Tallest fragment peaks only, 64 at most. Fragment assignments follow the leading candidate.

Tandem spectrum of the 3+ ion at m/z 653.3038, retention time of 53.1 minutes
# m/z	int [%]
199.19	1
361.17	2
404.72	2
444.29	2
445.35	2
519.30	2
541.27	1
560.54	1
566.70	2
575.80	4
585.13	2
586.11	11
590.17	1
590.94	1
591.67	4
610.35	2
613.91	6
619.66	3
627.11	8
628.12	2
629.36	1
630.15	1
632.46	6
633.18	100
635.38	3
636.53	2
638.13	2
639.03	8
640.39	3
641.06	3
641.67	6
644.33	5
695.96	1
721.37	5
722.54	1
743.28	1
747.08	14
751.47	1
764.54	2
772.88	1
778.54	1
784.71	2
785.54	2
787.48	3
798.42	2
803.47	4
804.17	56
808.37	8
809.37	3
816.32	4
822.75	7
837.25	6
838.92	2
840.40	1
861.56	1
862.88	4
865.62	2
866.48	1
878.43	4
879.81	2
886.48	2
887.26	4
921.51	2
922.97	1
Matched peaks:
y7^2 404.72
b10^2 575.80
b6-NH3 644.33
y6 721.37
y6 13C 722.54
y7 808.37
y7 13C 809.37
b15^2 862.88
y15^2 879.81
Candidates, best first:
* AKE(+57.02)FGASEC(+57.02)ISPQDFSK: 0.15
* (+57.02)-AKEFGASEC(+57.02)ISPQDFSK: 0.10
* AK(+57.02)EFGASEC(+57.02)ISPQDFSK: 0.10
* something unlisted: 0.65

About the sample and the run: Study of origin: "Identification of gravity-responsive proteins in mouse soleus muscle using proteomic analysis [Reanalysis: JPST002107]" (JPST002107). Derived from Mus musculus. Conditions of this sample: strain: C57BL/6J; material: soleus muscle; treatment: hypergravity. The protein sample was treated with trypsin for digestion. The data come from LTQ Orbitrap Elite. Fragments were measured at unit resolution, so match them within 0.5 m/z.